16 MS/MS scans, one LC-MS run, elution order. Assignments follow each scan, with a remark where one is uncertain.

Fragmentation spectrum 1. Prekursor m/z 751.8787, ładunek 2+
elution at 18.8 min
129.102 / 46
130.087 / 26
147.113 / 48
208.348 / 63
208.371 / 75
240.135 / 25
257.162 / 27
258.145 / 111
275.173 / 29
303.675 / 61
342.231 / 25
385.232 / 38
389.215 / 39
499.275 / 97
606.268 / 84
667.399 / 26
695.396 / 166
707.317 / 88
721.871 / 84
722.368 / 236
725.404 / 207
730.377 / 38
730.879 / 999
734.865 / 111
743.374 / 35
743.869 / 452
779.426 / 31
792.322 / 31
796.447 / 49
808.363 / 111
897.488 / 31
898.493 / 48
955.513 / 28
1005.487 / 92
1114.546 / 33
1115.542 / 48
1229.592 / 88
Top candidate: GK(carb)RNPVTTGC(cam)NQK
Confidence in the match: possible
Runners-up: (carb)-GKRNPVTTGC(cam)NQK (unlikely)
The fragments leave the site open.
Ions assigned (top candidate): 147.113 y_1, 275.173 y_2, 389.215 y_3, 606.268 y_5, 707.317 y_6, 808.363 y_7, 385.232 b_3, 499.275 b_4, 695.396 b_6, 796.447 b_7, 897.488 b_8, 1114.546 b_10, 129.102 y_1-H2O, 130.087 y_1-NH3, 257.162 y_2-H2O, 258.145 y_2-NH3, 779.426 b_7-NH3, 667.399 a_6, 743.374 precursor-NH3^2+

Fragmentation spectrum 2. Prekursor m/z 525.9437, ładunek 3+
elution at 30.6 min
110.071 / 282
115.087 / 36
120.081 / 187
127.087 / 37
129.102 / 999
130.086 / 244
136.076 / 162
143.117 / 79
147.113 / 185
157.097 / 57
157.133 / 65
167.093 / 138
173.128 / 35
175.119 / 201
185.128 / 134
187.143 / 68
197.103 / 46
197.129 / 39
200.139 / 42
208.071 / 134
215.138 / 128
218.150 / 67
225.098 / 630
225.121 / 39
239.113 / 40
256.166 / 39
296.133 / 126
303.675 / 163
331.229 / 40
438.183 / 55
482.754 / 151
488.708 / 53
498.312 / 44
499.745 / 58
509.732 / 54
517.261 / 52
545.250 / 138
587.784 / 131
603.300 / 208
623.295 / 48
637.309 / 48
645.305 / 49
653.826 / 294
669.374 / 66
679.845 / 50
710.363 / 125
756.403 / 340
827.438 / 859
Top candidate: GVITHDELDH(cam)AIAK
Confidence in the match: unlikely
Runners-up: GVITH(cam)DELDHAIAK (unlikely); GVITHDELD(cam)HAIAK (unlikely); GVITHDE(cam)LDHAIAK (unlikely)
The fragments leave the site open.
Ions assigned (top candidate): 147.113 y_1, 218.150 y_2, 331.229 y_3, 603.300 y_10^2+, 653.826 y_11^2+, 710.363 y_12^2+, 157.097 b_2, 587.784 b_10^2+, 623.295 b_11^2+, 679.845 b_12^2+, 130.086 y_1-NH3, 200.139 y_2-H2O, 645.305 y_11-NH3^2+, 129.102 a_2, 256.166 internal-AIA, 110.071 immonium H

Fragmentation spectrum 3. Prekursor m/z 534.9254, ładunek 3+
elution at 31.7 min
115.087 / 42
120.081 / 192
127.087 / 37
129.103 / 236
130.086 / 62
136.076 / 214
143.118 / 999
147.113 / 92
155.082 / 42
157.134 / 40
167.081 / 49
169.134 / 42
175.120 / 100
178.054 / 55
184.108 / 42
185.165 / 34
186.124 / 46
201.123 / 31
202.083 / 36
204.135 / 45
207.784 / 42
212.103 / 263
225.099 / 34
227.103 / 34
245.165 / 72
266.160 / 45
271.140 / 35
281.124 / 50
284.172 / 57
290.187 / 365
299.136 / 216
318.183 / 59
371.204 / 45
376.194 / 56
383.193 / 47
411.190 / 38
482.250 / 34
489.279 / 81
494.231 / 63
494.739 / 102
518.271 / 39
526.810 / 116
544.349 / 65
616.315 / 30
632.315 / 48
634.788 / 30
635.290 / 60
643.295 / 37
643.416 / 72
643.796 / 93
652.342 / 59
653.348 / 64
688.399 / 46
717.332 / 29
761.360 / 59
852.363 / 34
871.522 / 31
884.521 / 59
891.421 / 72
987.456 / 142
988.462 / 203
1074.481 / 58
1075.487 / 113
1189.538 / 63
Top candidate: (cam)-IFPNSPEENFSHK
Confidence in the match: likely
Runners-up: none close
Ions assigned: 147.113 y_1, 284.172 y_2, 371.204 y_3, 518.271 y_4, 632.315 y_5, 761.360 y_6, 987.456 y_8, 494.231 y_8^2+, 1074.481 y_9, 643.295 y_11^2+, 318.183 b_2, 616.315 b_5, 129.103 y_1-H2O, 130.086 y_1-NH3, 266.160 y_2-H2O, 634.788 y_11-NH3^2+, 143.118 a_1, 290.187 a_2, 184.108 internal-PN-CO, 202.083 internal-NS, 212.103 internal-PN, 225.099 internal-SH, 227.103 internal-PE, 281.124 internal-PNS-H2O, 299.136 internal-PNS, 120.081 immonium F

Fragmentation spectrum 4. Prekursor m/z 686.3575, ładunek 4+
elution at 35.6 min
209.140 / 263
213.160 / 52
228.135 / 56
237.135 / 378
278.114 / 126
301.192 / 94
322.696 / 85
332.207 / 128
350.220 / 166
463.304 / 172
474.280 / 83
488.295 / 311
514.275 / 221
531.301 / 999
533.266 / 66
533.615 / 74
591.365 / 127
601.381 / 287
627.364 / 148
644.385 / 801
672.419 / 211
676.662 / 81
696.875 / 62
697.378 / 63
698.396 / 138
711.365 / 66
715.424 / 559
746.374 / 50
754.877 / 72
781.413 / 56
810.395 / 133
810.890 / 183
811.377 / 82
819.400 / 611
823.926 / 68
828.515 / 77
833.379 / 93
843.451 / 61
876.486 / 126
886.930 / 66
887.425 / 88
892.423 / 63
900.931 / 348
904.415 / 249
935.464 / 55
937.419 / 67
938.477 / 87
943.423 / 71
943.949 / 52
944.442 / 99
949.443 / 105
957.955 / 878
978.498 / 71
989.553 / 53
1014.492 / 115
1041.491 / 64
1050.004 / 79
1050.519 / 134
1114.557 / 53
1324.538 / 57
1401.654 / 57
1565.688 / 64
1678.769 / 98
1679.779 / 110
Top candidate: HVLIQGNTDERGTSEYNLALGQK(carb)R
Confidence in the match: probable
Runners-up: none close
Precursor error: +6.0 ppm
Ions assigned: 474.280 y_3, 531.301 y_4, 644.385 y_5, 322.696 y_5^2+, 715.424 y_6, 828.515 y_7, 237.135 b_2, 350.220 b_3, 463.304 b_4, 591.365 b_5, 978.498 b_9, 711.365 b_13^2+, 754.877 b_14^2+, 819.400 b_15^2+, 900.931 b_16^2+, 957.955 b_17^2+, 1014.492 b_18^2+, 676.662 b_18^3+, 1050.004 b_19^2+, 514.275 y_4-NH3, 627.364 y_5-NH3, 698.396 y_6-NH3, 332.207 b_3-H2O, 746.374 b_14-NH3^2+, 810.395 b_15-H2O^2+, 810.890 b_15-NH3^2+, 892.423 b_16-NH3^2+, 949.443 b_17-NH3^2+, 1041.491 b_19-NH3^2+, 209.140 a_2, 213.160 internal-VL, 228.135 internal-NL, 278.114 internal-YN

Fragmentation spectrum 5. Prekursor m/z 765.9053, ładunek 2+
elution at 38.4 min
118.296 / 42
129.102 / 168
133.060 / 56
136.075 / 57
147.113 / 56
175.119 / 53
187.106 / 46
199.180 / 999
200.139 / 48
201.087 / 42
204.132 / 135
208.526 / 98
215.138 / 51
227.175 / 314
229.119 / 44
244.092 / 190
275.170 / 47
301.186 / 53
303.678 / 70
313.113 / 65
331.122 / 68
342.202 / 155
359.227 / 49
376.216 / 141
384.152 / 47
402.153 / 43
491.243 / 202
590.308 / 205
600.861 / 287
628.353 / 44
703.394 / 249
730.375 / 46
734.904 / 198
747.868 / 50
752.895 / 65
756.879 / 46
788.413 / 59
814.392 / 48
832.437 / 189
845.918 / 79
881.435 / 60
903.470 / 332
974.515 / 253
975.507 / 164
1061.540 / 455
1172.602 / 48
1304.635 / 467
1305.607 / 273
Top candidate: no reliable match

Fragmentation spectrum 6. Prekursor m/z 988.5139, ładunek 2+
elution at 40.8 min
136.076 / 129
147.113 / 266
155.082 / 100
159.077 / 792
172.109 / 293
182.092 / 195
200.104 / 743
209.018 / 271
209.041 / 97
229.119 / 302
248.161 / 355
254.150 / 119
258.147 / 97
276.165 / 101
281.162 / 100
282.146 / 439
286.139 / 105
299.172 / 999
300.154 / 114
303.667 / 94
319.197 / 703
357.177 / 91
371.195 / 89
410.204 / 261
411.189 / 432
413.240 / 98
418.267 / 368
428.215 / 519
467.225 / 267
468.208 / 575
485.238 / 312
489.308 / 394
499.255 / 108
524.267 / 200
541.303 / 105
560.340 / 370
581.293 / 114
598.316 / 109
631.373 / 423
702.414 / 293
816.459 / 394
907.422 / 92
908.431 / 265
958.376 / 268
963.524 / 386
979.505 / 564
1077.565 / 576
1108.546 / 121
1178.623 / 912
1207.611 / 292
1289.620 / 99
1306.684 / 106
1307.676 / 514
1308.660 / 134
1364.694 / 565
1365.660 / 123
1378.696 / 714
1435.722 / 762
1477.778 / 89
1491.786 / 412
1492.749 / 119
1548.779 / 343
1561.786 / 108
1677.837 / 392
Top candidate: QAVEIAE(cam)TNFNAAAAVATK
Confidence in the match: possible
Runners-up: QAVE(cam)IAETNFNAAAAVATK (unlikely)
The fragments leave the site open.
Ions assigned (top candidate): 147.113 y_1, 248.161 y_2, 319.197 y_3, 418.267 y_4, 489.308 y_5, 560.340 y_6, 631.373 y_7, 702.414 y_8, 816.459 y_9, 963.524 y_10, 1077.565 y_11, 1178.623 y_12, 1364.694 y_13, 1435.722 y_14, 1548.779 y_15, 1677.837 y_16, 200.104 b_2, 299.172 b_3, 428.215 b_4, 541.303 b_5, 581.293 y_12-NH3^2+, 182.092 b_2-H2O, 281.162 b_3-H2O, 282.146 b_3-NH3, 410.204 b_4-H2O, 411.189 b_4-NH3, 524.267 b_5-NH3, 172.109 a_2, 979.505 precursor-H2O^2+, 229.119 internal-VE, 300.154 internal-AVE, 371.195 internal-IAE(cam), 413.240 internal-AVEI

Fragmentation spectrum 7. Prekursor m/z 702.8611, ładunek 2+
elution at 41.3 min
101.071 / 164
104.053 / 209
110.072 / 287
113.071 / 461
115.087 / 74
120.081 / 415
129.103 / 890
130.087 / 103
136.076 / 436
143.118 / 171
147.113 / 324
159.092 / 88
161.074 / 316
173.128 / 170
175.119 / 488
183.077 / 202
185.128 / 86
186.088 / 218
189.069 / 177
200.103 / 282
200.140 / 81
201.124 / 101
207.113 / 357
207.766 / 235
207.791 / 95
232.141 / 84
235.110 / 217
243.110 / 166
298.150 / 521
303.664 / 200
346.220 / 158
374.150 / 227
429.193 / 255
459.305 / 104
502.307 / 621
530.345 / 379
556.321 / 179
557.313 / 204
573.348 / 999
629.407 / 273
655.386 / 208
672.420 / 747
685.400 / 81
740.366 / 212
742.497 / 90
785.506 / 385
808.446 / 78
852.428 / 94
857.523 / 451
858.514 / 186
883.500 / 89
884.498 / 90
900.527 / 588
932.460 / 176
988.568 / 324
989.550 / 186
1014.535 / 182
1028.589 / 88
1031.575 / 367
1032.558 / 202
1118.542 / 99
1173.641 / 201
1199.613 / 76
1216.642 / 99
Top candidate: GMGGAMDLVAGVK(carb)R
Confidence in the match: probable
Runners-up: none close
Precursor error: +4.5 ppm
Ions assigned: 175.119 y_1, 346.220 y_2, 502.307 y_4, 573.348 y_5, 672.420 y_6, 785.506 y_7, 900.527 y_8, 1031.575 y_9, 1216.642 y_12, 189.069 b_2, 374.150 b_5, 556.321 y_5-NH3, 655.386 y_6-NH3, 883.500 y_8-NH3, 1014.535 y_9-NH3, 1199.613 y_12-NH3, 161.074 a_2, 186.088 internal-GGA, 104.053 immonium M, 884.498 y_8-NH3 isotope

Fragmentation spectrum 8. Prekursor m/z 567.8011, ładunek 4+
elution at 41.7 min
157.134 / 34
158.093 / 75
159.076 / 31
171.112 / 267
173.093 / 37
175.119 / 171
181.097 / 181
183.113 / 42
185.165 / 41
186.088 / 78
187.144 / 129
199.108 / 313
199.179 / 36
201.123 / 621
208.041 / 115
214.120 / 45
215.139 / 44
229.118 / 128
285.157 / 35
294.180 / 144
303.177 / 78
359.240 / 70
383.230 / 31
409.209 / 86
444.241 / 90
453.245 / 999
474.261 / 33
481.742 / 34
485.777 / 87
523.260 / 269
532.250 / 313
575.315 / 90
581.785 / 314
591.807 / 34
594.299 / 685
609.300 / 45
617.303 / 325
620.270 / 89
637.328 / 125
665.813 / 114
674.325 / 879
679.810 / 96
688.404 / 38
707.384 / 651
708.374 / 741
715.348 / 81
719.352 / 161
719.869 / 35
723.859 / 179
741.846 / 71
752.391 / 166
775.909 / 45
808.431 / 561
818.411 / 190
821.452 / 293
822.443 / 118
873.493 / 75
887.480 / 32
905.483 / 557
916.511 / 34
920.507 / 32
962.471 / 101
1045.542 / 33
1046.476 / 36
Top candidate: VVHTEAALVNAVNMTREEAGR with an M+1 precursor
Confidence in the match: confident
Runners-up: none close
Ions assigned: 175.119 y_1, 303.177 y_3, 818.411 y_7, 532.250 y_9^2+, 581.785 y_10^2+, 617.303 y_11^2+, 674.325 y_12^2+, 723.859 y_13^2+, 637.328 b_6, 708.374 b_7, 821.452 b_8, 775.909 b_15^2+, 158.093 y_1-NH3, 1046.476 y_9-NH3, 665.813 y_12-NH3^2+, 715.348 y_13-NH3^2+, 285.157 internal-VNA

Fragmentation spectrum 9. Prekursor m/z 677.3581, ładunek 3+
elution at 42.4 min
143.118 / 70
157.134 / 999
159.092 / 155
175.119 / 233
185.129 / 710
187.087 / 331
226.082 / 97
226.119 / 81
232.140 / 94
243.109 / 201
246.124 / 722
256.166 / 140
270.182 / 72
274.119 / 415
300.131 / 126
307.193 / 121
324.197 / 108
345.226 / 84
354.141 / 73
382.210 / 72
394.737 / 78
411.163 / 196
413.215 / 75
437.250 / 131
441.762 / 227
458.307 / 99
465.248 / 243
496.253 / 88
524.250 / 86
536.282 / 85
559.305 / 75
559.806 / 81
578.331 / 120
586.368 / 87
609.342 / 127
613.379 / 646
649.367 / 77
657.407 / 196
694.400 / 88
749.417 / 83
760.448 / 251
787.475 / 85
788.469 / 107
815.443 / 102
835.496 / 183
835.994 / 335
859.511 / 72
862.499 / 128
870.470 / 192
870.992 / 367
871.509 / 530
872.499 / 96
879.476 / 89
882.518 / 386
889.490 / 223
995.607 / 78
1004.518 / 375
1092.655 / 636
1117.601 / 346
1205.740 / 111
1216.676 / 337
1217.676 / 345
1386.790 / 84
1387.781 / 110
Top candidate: QPAGAGTIDVIDSGTEAVIGR with an M+3 precursor
Confidence in the match: likely
Runners-up: none close
Ions assigned: 175.119 y_1, 232.140 y_2, 345.226 y_3, 889.490 y_9, 1004.518 y_10, 1117.601 y_11, 559.305 y_11^2+, 1216.676 y_12, 226.119 b_2, 559.806 y_11^2+ isotope, 1217.676 y_12 isotope

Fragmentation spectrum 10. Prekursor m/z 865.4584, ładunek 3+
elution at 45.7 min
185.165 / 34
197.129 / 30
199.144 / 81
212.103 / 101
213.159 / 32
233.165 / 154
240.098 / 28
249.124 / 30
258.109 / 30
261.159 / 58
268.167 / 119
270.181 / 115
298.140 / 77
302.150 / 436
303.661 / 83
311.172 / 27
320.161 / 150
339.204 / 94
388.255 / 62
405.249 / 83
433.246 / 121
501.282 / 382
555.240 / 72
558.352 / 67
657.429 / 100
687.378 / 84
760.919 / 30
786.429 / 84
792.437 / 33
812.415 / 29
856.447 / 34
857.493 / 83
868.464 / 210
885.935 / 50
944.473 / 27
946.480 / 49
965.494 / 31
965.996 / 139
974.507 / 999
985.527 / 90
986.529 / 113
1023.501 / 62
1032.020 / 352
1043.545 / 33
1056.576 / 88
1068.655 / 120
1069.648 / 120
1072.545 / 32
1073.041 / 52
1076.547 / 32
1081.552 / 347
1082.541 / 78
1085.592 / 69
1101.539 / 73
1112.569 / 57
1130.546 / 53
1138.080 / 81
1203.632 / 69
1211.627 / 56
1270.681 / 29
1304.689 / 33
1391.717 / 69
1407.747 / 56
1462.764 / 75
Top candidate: ATFIVDPDNTIQH(cam)VSINNLNVGR
Confidence in the match: likely
Runners-up: none close
Ions assigned: 786.429 y_7, 1407.747 y_12, 760.919 y_13^2+, 868.464 y_15^2+, 974.507 y_17^2+, 1032.020 y_18^2+, 1081.552 y_19^2+, 1211.627 y_21^2+, 320.161 b_3, 433.246 b_4, 965.494 y_17-H2O^2+, 965.996 y_17-NH3^2+, 1023.501 y_18-NH3^2+, 1072.545 y_19-H2O^2+, 1073.041 y_19-NH3^2+, 302.150 b_3-H2O, 405.249 a_4, 185.165 internal-IV-CO, 213.159 internal-IV, 233.165 internal-FI-CO, 249.124 internal-TF, 261.159 internal-FI

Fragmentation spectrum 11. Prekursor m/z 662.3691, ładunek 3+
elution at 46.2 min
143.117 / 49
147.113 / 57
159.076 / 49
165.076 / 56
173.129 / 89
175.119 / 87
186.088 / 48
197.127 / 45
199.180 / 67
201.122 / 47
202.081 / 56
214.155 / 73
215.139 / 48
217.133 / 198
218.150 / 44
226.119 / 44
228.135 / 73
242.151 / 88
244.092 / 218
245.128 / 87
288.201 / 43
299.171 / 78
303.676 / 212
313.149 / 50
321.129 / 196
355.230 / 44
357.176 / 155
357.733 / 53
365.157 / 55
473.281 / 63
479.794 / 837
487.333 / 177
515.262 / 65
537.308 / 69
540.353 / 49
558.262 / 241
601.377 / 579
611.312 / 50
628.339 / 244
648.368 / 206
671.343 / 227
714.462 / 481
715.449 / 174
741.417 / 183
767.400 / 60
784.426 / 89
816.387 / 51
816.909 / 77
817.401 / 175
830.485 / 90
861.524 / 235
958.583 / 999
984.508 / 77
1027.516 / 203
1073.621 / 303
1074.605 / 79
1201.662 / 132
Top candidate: (carb)-SNKGQLLQDPFLNALRK
Confidence in the match: unlikely
Runners-up: SNK(carb)GQLLQDPFLNALRK (unlikely)
The fragments leave the site open.
Ions assigned (top candidate): 147.113 y_1, 487.333 y_4, 601.377 y_5, 714.462 y_6, 357.733 y_6^2+, 861.524 y_7, 958.583 y_8, 479.794 y_8^2+, 1073.621 y_9, 537.308 y_9^2+, 1201.662 y_10, 558.262 b_5, 671.343 b_6, 784.426 b_7, 1027.516 b_9, 767.400 b_7-NH3, 186.088 internal-GQ, 214.155 internal-QL-CO, 217.133 internal-PF-CO, 228.135 internal-LN, 242.151 internal-QL, 244.092 internal-QD, 245.128 internal-PF, 299.171 internal-GQL, 357.176 internal-LQD

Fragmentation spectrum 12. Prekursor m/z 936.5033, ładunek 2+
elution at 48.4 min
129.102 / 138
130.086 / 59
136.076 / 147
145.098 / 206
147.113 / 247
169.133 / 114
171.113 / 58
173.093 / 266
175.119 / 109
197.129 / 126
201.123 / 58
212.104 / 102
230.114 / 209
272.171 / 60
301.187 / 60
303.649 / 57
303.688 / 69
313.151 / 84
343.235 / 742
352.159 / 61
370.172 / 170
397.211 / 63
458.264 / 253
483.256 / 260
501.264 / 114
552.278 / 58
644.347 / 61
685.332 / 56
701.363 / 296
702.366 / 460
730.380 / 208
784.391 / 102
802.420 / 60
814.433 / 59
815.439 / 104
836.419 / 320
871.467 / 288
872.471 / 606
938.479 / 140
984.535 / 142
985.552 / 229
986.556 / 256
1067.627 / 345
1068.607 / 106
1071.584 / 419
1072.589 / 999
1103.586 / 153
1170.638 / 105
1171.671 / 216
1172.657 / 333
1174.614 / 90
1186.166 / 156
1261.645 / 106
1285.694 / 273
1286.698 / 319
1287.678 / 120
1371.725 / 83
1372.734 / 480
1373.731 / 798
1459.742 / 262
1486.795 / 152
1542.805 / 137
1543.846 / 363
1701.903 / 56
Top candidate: TAGTGLSNVSLGLGWDPVK
Confidence in the match: confident
Runners-up: none close
Precursor error: +7.0 ppm
Ions assigned: 147.113 y_1, 343.235 y_3, 458.264 y_4, 644.347 y_5, 701.363 y_6, 814.433 y_7, 871.467 y_8, 1071.584 y_10, 1170.638 y_11, 1371.725 y_13, 173.093 b_2, 230.114 b_3, 501.264 b_6, 129.102 y_1-H2O, 130.086 y_1-NH3, 212.104 b_3-H2O, 313.151 b_4-H2O, 370.172 b_5-H2O, 483.256 b_6-H2O, 784.391 b_9-NH3, 145.098 a_2

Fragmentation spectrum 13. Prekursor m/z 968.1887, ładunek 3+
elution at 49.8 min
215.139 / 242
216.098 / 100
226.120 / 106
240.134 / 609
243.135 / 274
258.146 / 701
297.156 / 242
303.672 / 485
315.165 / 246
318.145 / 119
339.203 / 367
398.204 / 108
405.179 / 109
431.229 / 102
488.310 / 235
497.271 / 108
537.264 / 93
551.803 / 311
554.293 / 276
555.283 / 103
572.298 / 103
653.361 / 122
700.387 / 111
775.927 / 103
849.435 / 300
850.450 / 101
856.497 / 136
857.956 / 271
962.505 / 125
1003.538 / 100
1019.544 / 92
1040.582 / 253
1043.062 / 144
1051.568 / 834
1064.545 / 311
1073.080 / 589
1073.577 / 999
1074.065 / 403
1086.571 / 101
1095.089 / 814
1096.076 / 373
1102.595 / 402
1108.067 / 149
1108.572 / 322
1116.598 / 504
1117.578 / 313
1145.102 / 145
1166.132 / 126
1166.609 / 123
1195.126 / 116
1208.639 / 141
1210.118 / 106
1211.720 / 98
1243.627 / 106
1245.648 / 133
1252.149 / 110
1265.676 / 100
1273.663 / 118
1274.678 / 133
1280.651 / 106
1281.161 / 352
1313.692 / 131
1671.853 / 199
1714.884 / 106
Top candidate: GVTVNTVSPGYIGTDMVK(carb)AIRPDVLEK
Confidence in the match: unlikely
Runners-up: none close
Ions assigned: 488.310 y_4, 700.387 y_6, 856.497 y_7, 1211.720 y_10, 1714.884 y_15, 857.956 y_15^2+, 1073.080 y_19^2+, 1116.598 y_20^2+, 1166.132 y_21^2+, 1273.663 y_23^2+, 258.146 b_3, 572.298 b_6, 1245.648 b_13, 849.435 y_15-NH3^2+, 1064.545 y_19-NH3^2+, 1108.067 y_20-NH3^2+, 240.134 b_3-H2O, 339.203 b_4-H2O, 554.293 b_6-H2O, 555.283 b_6-NH3, 653.361 b_7-H2O, 962.505 precursor-NH3^3+, 297.156 internal-TVN-H2O, 315.165 internal-TVN, 318.145 internal-PGY, 405.179 internal-SPGY, 431.229 internal-PGYI, 1073.577 y_19^2+ isotope, 1108.572 y_20-NH3^2+ isotope

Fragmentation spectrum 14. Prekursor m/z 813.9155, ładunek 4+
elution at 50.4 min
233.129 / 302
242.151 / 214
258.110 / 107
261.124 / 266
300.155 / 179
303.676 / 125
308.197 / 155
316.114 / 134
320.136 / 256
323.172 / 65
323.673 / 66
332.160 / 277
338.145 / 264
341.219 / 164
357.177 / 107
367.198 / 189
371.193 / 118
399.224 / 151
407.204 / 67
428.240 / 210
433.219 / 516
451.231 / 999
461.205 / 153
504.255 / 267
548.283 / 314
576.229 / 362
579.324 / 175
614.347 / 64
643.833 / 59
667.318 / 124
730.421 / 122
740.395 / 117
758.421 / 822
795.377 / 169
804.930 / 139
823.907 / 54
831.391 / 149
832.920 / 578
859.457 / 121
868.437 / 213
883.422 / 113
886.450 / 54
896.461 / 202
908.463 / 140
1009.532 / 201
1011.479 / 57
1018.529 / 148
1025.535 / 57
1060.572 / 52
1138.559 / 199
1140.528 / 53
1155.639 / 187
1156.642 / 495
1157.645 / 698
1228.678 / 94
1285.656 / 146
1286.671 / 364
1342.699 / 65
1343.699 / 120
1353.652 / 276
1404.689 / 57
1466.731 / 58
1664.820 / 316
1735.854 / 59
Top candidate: (fo)-AHTLPPLPYAEDALAPTISQETIQYHYGK
Confidence in the match: probable
Runners-up: AHT(fo)LPPLPYAEDALAPTISQETIQYHYGK (unlikely)
The fragments leave the site open.
Precursor error: +5.8 ppm
Ions assigned (top candidate): 367.198 y_3, 504.255 y_4, 667.318 y_5, 795.377 y_6, 908.463 y_7, 1138.559 y_9, 1353.652 y_11, 1466.731 y_12, 1664.820 y_14, 832.920 y_14^2+, 1735.854 y_15, 868.437 y_15^2+, 338.145 b_3, 451.231 b_4, 548.283 b_5, 323.172 b_6^2+, 758.421 b_7, 428.240 b_8^2+, 1018.529 b_9, 1404.689 b_13, 823.907 y_14-H2O^2+, 320.136 b_3-H2O, 433.219 b_4-H2O, 730.421 a_7, 233.129 internal-PY-CO, 242.151 internal-IQ, 258.110 internal-QE, 261.124 internal-PY, 300.155 internal-DAL, 308.197 internal-LPP, 316.114 internal-AED, 332.160 internal-PYA, 371.193 internal-DALA, 399.224 internal-PTIS, 461.205 internal-PYAE, 576.229 internal-PYAED

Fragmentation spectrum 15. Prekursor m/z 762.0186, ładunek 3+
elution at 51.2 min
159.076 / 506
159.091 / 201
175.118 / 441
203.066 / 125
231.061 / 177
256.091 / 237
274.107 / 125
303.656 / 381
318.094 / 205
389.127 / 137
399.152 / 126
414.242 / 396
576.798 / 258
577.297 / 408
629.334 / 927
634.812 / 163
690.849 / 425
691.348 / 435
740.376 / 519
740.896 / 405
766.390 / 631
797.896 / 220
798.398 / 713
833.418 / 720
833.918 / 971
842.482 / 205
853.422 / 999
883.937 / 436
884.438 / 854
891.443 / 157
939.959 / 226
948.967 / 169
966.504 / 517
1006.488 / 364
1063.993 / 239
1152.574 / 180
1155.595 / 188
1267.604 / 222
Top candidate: ASDDETADVLDWLSHGAS(fo)PAAK
Confidence in the match: possible
Runners-up: none close
Ions assigned: 629.334 y_7, 766.390 y_8, 853.422 y_9, 966.504 y_10, 1152.574 y_11, 576.798 y_11^2+, 1267.604 y_12, 690.849 y_13^2+, 740.376 y_14^2+, 797.896 y_15^2+, 833.418 y_16^2+, 883.937 y_17^2+, 159.076 b_2, 274.107 b_3, 389.127 b_4, 939.959 y_18-NH3^2+, 256.091 b_3-H2O, 203.066 internal-SD, 231.061 internal-DD, 318.094 internal-SDD, 159.091 immonium W, 691.348 y_13^2+ isotope, 833.918 y_16^2+ isotope, 884.438 y_17^2+ isotope

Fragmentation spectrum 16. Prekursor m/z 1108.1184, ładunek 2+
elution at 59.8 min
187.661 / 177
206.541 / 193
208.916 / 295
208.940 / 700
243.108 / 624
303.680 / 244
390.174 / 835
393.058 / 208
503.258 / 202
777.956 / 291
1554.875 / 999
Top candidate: (cam)-ANFLASPPLVVAYAIAGNITR
Confidence in the match: unlikely
Runners-up: none close
Ions assigned: 1554.875 y_15, 777.956 y_15^2+, 243.108 b_2, 390.174 b_3, 503.258 b_4

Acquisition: This sample is of Burkholderia sp. H5.7(2011) origin. Two Burkholderia strains isolated from uranium-contaminated soil were grown in microcosms with or without uranyl nitrate to study how they cope with uranium stress. Cell proteomes from treated and untreated cultures at day 1, the time of maximum uranium depletion, were compared by label-free shotgun proteomics alongside genome sequencing. Cell pellets lysed in SDS buffer with freeze-thaw and bead beating; SDS-PAGE lanes cut into four sections, in-gel trypsin digestion; nanoLC C18 60 min gradient, Q Exactive HF data-dependent MS/MS; three technical replicates. Experimental condition: strain: SRS-46; genome: SAMN08567954; material: cells; treatment: uranyl nitrate; dose: 1000 µM uranium; time: 1 day; medium: 4 M medium with 0.04% yeast extract. Protease for the digest: trypsin.